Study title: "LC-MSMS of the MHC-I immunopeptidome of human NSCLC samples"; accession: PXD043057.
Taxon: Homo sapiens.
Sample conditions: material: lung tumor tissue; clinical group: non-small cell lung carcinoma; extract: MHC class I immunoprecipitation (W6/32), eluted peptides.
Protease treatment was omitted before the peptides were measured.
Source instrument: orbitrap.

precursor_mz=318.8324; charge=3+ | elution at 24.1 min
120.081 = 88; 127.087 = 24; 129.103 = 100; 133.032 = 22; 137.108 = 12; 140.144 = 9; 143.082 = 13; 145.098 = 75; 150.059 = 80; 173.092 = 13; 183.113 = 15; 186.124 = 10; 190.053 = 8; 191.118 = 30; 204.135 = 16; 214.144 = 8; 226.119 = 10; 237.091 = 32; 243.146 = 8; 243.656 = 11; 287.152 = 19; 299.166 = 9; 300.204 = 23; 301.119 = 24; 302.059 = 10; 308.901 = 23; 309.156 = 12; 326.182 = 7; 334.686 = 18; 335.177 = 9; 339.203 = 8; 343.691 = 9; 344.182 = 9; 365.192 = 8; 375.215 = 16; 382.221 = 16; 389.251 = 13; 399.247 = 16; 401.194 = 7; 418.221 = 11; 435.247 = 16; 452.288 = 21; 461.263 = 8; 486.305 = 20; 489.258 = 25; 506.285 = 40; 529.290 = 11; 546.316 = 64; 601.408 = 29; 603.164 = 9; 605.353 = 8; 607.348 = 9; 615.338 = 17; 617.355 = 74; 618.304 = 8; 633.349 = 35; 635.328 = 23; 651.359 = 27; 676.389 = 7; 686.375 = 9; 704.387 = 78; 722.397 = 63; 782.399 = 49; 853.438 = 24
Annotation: 120.081 [Imm-F]; 145.098 [a2]; 150.059 [y1]; 173.092 [b2]; 237.091 [y2]; 375.215 [AFR internal]; 399.247 [RNK internal]; 418.221 [y7-H2O 2+]; 489.258 [AFRN internal]; 546.316 [FRNK internal]; 618.304 [y5-NH3]; 635.328 [y5]; 782.399 [y6]; 853.438 [y7]
Matches: {"TAFRNKSM": "99%"}
Elemental formula: C40H67N13O12S
Matched intensity: 34%
Bond coverage: 5 of 7
From protein: NADH dehydrogenase [ubiquinone] 1 beta subcomplex subunit 1 (NDUFB1, O75438)
Protein positions: 36-43